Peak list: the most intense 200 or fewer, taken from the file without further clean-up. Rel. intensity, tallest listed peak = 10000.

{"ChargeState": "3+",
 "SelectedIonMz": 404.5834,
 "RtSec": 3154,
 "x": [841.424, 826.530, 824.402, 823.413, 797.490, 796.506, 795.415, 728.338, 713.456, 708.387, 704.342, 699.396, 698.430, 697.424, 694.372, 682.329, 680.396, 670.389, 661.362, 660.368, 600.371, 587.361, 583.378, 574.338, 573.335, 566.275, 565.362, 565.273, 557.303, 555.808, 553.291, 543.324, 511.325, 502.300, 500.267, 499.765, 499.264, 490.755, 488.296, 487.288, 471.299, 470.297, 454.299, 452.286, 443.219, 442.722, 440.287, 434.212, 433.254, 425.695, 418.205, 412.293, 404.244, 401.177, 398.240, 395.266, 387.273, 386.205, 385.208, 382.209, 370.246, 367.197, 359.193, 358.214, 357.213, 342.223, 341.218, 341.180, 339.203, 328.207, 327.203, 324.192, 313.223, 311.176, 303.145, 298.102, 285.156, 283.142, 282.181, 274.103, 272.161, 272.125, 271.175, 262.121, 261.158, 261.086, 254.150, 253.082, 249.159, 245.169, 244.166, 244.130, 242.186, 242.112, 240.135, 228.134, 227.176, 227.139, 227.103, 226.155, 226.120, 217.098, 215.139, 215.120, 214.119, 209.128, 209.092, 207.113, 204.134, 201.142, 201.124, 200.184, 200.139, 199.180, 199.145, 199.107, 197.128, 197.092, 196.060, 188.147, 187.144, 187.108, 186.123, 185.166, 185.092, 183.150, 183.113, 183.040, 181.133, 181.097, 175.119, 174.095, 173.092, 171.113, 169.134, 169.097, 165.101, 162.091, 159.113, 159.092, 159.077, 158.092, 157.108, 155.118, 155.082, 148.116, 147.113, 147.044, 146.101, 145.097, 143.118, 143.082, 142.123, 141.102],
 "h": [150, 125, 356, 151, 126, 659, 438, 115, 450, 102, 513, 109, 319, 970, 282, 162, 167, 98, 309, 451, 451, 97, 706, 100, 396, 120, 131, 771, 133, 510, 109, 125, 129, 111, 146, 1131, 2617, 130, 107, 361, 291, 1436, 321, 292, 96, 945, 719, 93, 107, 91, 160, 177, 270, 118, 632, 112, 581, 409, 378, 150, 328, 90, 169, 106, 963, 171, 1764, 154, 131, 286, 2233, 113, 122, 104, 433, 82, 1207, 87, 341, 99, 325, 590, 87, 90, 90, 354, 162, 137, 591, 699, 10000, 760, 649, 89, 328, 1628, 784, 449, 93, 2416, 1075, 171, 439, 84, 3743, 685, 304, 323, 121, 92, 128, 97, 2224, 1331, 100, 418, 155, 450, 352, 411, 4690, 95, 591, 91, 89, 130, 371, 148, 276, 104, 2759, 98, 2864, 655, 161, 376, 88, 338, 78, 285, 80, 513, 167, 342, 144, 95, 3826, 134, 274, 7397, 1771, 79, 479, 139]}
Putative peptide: TAVNILIKDPK
Estimated probability: 99%
Calculated monoisotopic mass: 1210.7285 Da; Bonds covered: 9 of 10; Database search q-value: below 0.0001; Source protein: CD109 antigen (CD109, A0A3Q2H3X2); Taxon: Equus caballus; Observed mass: 1210.728 Da; Order not fixed by the main ion series: T1-A2
Annotated peaks: 147.113 = y1, 244.166 = y2, 359.193 = y3, 487.288 = y4, 600.371 = y5, 713.456 = y6, 173.092 = b2, 272.161 = b3, 386.205 = b4, 226.155 = y2-H2O, 227.139 = y2-NH3, 341.180 = y3-H2O, 511.325 = y9-H2O(2+), 155.082 = b2-H2O, 254.150 = b3-H2O, 145.097 = a2, 285.156 = int. AVN, 327.203 = int. VNI, 341.218 = int. NIL, 357.213 = int. IKD, 398.240 = int. AVNI, 440.287 = int. VNIL, 454.299 = int. NILI, 470.297 = int. LIKD, 146.101 = a2 iso1, 148.116 = y1 iso1, 174.095 = b2 iso1, 245.169 = y2 iso1, 328.207 = int. VNI iso1, 342.223 = int. NIL iso1, 358.214 = int. IKD iso1, 471.299 = int. LIKD iso1

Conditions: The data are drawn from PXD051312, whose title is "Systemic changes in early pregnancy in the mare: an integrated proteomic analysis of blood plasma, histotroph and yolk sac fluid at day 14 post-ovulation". Sample species: Equus caballus. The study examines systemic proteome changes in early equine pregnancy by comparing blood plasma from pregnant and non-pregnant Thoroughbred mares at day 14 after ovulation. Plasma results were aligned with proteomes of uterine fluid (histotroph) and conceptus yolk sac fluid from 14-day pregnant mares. Plasma lysed in Na2CO3 with inhibitors, sonicated, urea/thiourea denatured, reduced (DTT), alkylated (iodoacetamide), Lys-C/trypsin digested, lipids precipitated with formic acid, desalted; processed in batches of 12; LC-MS/MS on Orbitrap (Exactive Plus / Exploris 480). Enzyme: trypsin. The experiment used HCD for fragmentation.